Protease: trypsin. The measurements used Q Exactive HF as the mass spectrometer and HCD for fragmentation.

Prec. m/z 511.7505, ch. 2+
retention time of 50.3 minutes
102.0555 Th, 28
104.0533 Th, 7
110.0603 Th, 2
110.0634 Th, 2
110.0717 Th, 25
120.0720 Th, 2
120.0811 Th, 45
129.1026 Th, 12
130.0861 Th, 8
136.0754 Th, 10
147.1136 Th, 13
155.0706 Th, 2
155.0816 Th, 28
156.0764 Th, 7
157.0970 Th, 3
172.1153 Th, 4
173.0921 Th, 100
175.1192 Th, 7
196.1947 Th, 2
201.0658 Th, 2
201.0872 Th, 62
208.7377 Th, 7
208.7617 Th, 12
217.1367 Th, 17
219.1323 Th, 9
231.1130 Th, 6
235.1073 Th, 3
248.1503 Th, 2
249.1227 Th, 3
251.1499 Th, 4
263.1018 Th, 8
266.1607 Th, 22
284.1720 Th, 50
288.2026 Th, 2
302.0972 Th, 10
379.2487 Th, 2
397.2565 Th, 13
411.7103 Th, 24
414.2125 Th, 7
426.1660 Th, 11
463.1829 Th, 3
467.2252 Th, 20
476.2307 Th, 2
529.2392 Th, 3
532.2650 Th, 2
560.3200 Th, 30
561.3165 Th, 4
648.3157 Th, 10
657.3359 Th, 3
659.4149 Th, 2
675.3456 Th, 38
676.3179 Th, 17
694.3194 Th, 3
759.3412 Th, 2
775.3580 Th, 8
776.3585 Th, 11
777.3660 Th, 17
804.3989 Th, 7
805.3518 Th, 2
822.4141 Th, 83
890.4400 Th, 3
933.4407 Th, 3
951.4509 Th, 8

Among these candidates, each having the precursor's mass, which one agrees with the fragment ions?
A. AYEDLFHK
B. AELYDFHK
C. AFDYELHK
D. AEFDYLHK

AEFDYLHK, listed as D. Looking at matched b and y ions, we get 5 for A, 7 for B, 6 for C and 11 for D.

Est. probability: 99%
What each peak is: {"102.0555": "immonium E", "110.0717": "immonium H", "120.0811": "immonium F", "129.1026": "y1-H2O", "130.0861": "y1-NH3", "136.0754": "immonium Y", "147.1136": "y1", "173.0921": "a2", "201.0872": "b2", "235.1073": "int. FD-CO", "251.1499": "int. LH", "263.1018": "int. FD", "266.1607": "y2-H2O", "284.1720": "y2", "379.2487": "y3-H2O", "397.2565": "y3", "411.7103": "y6 2+", "414.2125": "int. YLH", "426.1660": "int. FDY", "463.1829": "b4", "467.2252": "y7-H2O 2+", "476.2307": "y7 2+", "529.2392": "int. DYLH", "560.3200": "y4", "657.3359": "y5-H2O", "675.3456": "y5", "804.3989": "y6-H2O", "822.4141": "y6", "933.4407": "y7-H2O", "951.4509": "y7"}